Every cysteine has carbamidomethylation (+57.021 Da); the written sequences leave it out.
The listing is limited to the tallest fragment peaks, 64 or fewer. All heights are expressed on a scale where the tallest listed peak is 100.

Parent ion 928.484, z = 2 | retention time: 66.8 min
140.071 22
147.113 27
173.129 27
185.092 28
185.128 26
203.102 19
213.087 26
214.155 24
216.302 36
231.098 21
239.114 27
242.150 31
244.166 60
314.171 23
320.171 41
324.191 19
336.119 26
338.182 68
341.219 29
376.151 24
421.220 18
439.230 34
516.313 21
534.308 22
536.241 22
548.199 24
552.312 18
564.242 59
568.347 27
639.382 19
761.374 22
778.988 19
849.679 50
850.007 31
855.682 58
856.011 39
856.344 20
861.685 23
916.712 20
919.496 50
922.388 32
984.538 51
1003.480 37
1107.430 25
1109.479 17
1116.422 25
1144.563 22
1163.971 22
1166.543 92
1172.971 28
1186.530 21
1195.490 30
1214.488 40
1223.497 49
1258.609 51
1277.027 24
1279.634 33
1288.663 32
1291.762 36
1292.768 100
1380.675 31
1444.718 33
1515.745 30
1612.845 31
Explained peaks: 147.113 = y1 +K; 516.313 = y5; 984.538 = y9; 1144.563 = y10 +C; 1258.609 = y11 +N; 1444.718 = y13 +SV; 1515.745 = y14 +A; 242.150 = b2 +QL; 341.219 = b3 +V; 324.191 = b3-NH3; 214.155 = a2
ID: QLVASVNCPELEGQIAK (almost certain)
PTMs: only the fixed ones
Monoisotopic mass: 1854.9509 Da
Share of listed intensity explained: 16%
Backbone bonds with an ion: 8 of 16
From protein: Nesprin-2 (SYNE2, F1MF78)
Observed mass: 1854.953 Da
Order taken from the database: Q1-L2, S5-V6, P9-E12, G13-A16
Likely interfering peptide: ALEYTIYNQELNETR, charge 2, m/z 928.96; its peaks: 185.128 = b2; 314.171 = b3; 761.374 = y6; 1003.480 = y8; 1166.543 = y9; 1279.634 = y10; 1380.675 = y11

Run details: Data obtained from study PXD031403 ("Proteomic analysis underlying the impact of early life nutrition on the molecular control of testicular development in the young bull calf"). The sample under study is from Bos taurus. Experimental condition: material: testes parenchyma. Cleavage enzyme: trypsin. Instrument: Q Exactive, HCD.